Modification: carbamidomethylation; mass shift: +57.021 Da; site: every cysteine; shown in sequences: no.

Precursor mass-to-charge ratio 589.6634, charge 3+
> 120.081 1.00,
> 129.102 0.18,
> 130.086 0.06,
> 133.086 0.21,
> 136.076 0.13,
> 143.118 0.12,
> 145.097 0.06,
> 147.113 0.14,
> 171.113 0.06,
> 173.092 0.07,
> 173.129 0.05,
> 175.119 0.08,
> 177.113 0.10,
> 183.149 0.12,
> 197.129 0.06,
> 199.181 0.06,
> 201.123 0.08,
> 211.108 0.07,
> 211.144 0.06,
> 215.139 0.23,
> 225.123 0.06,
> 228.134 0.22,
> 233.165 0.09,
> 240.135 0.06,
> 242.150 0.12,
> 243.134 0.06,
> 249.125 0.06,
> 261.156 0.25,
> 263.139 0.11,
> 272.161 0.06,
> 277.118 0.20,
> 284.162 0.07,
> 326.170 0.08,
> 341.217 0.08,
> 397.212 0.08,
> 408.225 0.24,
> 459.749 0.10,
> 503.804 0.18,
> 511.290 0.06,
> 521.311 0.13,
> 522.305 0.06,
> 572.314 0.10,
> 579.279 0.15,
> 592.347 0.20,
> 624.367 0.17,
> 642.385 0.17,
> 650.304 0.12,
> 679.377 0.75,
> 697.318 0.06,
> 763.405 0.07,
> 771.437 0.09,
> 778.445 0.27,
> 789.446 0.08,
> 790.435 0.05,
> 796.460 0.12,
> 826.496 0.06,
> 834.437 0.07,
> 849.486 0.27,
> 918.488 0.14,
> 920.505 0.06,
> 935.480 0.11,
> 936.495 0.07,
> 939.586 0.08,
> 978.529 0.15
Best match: VQLTSIFEAVSALFNK (prob. 99%)
Modified residues: none; Formula: C82H131N19O24; Calculated mass: 1765.9614 Da; Intensity explained: 66%; Backbone bonds with an ion: 12 of 15; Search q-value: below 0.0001
Annotated peaks: 120.08 [F immonium]; 129.10 [y1-H2O]; 130.09 [y1-NH3]; 143.12 [int AV-CO]; 147.11 [y1]; 171.11 [int AV]; 173.13 [int SI-CO]; 197.13 [int LT-H2O]; 201.12 [int SI]; 211.11 [b2-NH3]; 215.14 [int LT]; 228.13 [b2]; 242.15 [int QL]; 249.13 [int FE-CO]; 261.16 [y2]; 272.16 [int SAL]; 277.12 [int FE]; 341.22 [b3]; 408.23 [y3]; 511.29 [b5-H2O]; 521.31 [y4]; 592.35 [y5]; 624.37 [b6-H2O]; 642.39 [b6]; 679.38 [y6]; 771.44 [b7-H2O]; 778.45 [y7]; 789.45 [b7]; 849.49 [y8]; 918.49 [b8]; 978.53 [y9]

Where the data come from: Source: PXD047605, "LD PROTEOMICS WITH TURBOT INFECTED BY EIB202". The sample was sourced from Scophthalmus maximus. Experimental condition: material: liver lipid droplets; time: 48 hours post-injection; treatment: PBS injection (control). Protein digestion was performed with trypsin. Run on Q Exactive HF, fragmented with HCD.